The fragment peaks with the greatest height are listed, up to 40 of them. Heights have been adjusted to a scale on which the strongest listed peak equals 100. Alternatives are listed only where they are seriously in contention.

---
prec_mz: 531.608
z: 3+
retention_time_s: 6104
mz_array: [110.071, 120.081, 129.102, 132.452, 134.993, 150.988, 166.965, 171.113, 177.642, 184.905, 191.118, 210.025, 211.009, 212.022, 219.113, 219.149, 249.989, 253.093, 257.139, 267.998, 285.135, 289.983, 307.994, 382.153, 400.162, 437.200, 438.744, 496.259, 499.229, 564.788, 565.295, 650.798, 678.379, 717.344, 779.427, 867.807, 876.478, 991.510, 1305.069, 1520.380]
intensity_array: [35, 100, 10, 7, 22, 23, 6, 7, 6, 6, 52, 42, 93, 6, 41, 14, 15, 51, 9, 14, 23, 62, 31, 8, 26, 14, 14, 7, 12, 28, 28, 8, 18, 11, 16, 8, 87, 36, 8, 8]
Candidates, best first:
  AFVFHDPTLKMMR	firm
Mods: none
Chemical formula: C73H113N19O17S2
Calculated mass: 1591.8003 Da
Intensity explained: 60%
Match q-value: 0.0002
Protein match: Mitochondrial RNA binding protein 1 (C3747_69g186, A0A2V2WP55)
Position in protein: 17-29
Protein's organism: Trypanosoma cruzi
Order not fixed by the main ion series: A1-F2, V3-F4, M11-R13
Peaks accounted for: [(437.200, "y3"), (565.295, "y4"), (678.379, "y5"), (779.427, "y6"), (876.478, "y7"), (438.744, "y7^2"), (991.510, "y8"), (496.259, "y8^2"), (564.788, "y9^2"), (219.113, "b2"), (717.344, "b6"), (191.118, "a2"), (253.093, "int. HD"), (257.139, "int. FH-CO"), (285.135, "int. FH"), (400.162, "int. FHD"), (499.229, "int. VFHD"), (110.071, "imm. H"), (120.081, "imm. F")]

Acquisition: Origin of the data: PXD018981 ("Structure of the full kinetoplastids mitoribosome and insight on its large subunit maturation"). Species in the dataset: Leishmania tarentolae and Trypanosoma cruzi cruzi. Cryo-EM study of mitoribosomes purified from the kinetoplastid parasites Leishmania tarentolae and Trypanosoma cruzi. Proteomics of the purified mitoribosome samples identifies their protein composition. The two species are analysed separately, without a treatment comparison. Protease: trypsin. Acquired on Q Exactive.